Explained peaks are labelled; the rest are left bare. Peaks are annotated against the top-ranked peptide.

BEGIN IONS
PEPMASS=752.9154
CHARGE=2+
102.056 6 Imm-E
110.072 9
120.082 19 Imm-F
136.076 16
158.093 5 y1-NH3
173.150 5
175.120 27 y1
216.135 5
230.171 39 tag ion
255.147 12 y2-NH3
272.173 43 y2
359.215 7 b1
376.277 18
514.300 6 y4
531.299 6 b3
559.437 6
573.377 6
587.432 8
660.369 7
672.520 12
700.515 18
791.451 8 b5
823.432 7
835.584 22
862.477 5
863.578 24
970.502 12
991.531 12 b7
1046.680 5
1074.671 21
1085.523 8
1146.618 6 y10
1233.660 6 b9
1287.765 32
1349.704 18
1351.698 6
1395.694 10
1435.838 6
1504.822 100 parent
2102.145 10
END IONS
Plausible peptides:
- (tmt)-ETALFAELEPR | firm
Modified residues: a TMT 6/10/11-plex tag on the N-terminus | Chemical formula: C65[13C]4H110N15[15N]O21 | Error: +1.8 ppm | Share of listed intensity explained: 50% | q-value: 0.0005 | Precursor neutral mass: 1503.816 Da

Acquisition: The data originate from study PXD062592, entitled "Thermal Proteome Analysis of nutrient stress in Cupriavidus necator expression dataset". The sample material stems from Cupriavidus necator H16. Experimental condition: strain: H16; material: cells. Proteolysis was carried out with trypsin. Mass spectrometer used: Q Exactive. Fragment m/z values are singly charged equivalents where a charge could be assigned, and as recorded otherwise.